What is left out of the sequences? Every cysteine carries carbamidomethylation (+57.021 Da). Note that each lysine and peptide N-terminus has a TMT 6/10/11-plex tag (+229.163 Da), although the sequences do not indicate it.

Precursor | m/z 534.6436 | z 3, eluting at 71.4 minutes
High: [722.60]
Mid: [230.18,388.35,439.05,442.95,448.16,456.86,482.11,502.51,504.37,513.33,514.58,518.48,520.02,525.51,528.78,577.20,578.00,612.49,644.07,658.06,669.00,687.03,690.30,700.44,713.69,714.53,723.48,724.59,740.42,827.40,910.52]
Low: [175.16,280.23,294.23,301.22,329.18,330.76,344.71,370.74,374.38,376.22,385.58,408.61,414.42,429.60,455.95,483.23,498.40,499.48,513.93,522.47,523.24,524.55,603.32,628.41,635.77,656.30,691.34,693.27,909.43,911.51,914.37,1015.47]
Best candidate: KTSHLECIR - 99%
Molecular formula: C63[13C]8H122N18[15N]2O19S
Monoisotopic mass: 1600.9125 Da
Precursor mass error: -2.2 ppm
Share of listed intensity explained: 31%
Observed mass: 1600.909 Da
Fragment annotation: 175.16: y1+ | 388.35: b3++ | 439.05: b7+++ | 448.16: y3+ | 456.86: b4++ | 504.37: b5-H2O++ | 513.33: b5++ | 528.78: precursor-H2O+++ | 577.20: y4+ | 578.00: b6++ | 658.06: b7++ | 690.30: y5+ | 691.34: y5+ 13C | 714.53: b8++ | 827.40: y6+ | 914.37: y7+ | 1015.47: y8+

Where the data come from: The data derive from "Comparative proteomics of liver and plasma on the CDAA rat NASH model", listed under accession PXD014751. Taxon: Rattus norvegicus. Experimental condition: strain: Han Wistar (RjHan:WI); time: 12 weeks on diet; diet: CDAA and CSAA animals mixed in one TMT plex. The protein sample was treated with trypsin for digestion. Run on Orbitrap Fusion Lumos, fragmented with CID. Expect fragment mass errors of up to 0.5 m/z.